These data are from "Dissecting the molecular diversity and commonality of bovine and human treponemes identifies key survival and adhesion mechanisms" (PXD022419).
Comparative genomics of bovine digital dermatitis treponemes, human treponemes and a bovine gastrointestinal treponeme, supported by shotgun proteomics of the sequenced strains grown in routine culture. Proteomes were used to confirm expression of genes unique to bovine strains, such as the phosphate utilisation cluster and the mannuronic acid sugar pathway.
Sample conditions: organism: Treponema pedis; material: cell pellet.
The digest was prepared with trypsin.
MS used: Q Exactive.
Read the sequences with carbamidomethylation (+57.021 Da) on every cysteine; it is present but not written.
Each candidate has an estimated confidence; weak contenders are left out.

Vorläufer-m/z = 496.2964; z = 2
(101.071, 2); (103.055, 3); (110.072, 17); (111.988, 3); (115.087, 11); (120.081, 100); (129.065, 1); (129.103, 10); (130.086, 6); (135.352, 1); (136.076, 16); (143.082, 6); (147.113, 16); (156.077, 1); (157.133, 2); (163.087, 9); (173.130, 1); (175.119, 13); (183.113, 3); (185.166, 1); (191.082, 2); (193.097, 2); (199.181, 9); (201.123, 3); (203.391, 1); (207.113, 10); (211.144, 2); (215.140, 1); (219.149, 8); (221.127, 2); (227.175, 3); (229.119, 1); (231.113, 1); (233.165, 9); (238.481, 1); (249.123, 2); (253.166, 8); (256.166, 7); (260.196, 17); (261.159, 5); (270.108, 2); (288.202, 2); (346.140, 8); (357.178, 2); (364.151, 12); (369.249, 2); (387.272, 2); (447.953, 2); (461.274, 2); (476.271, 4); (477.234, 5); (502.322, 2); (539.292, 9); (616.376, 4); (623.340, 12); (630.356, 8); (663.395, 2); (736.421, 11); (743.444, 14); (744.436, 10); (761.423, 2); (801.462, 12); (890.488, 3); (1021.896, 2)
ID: AAILFTDIK
Probability: 0.99
Could also be: none
Monoisotopic mass: 990.5750 Da
Intensity explained: 58%
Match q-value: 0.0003
From protein: Adenylate/guanylate cyclase catalytic (TPE_0017, S5ZR62)
Position in protein: 180-188
Residues whose order the peaks leave open: T6-D7
Labelled peaks: y1 at 147.113, y2 at 260.196, y4 at 476.271, y5 at 623.340, y6 at 736.421, b2 at 143.082, b3 at 256.166, b4 at 369.249, y1-H2O at 129.103, y1-NH3 at 130.086, a2 at 115.087, internal-IL-CO at 199.181, internal-DI-CO at 201.123, internal-FT-CO at 221.127, internal-IL at 227.175, internal-DI at 229.119, internal-FT-H2O at 231.113, internal-LF-CO at 233.165, internal-FT at 249.123, internal-LF at 261.159, internal-FTD-H2O at 346.140, internal-FTD at 364.151, internal-LFTD at 477.234, imm(F) at 120.081